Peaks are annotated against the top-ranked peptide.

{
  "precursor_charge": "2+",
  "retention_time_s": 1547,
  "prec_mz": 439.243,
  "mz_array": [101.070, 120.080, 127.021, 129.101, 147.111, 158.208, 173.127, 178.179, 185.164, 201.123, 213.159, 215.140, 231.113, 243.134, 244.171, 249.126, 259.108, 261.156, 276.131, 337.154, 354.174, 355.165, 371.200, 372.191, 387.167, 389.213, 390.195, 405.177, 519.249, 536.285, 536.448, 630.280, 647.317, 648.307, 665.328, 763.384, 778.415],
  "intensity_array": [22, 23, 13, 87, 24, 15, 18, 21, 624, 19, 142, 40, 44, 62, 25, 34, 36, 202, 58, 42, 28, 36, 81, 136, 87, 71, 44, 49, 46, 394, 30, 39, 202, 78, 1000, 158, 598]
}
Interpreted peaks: y1 +K = 147.111, y2 +N = 261.156, y3 +Q = 389.213, y4 +F = 536.285, y5 +E = 665.328, y6 +L = 778.415, b2 +VL = 213.159, y1-H2O = 129.101, y3-NH3 = 372.191, y4-NH3 = 519.249, y5-H2O = 647.317, y5-NH3 = 648.307, a2 = 185.164, internal-LE-CO = 215.140, internal-LE = 243.134, internal-EFQ-H2O = 387.167, internal-EFQ = 405.177, imm Q = 101.070, imm F = 120.080
Call: VLEFQNK - 99%
Share of listed intensity explained: 84%
Protein: E3 ubiquitin-protein ligase Bre1 (Bre1, Q9VRP9)
Residues: 49-55
Organism: Drosophila melanogaster
Neutral mass: 876.471 Da
Stretches of unproven order: none

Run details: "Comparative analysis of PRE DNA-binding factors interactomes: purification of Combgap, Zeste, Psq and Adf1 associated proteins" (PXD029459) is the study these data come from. In terms of species, the sample is from Drosophila melanogaster. Sample details: strain: S2 cells; material: nuclear extract; extract: immunoprecipitation eluate. Digestion was done with trypsin. Spectrometer: Orbitrap Fusion Lumos.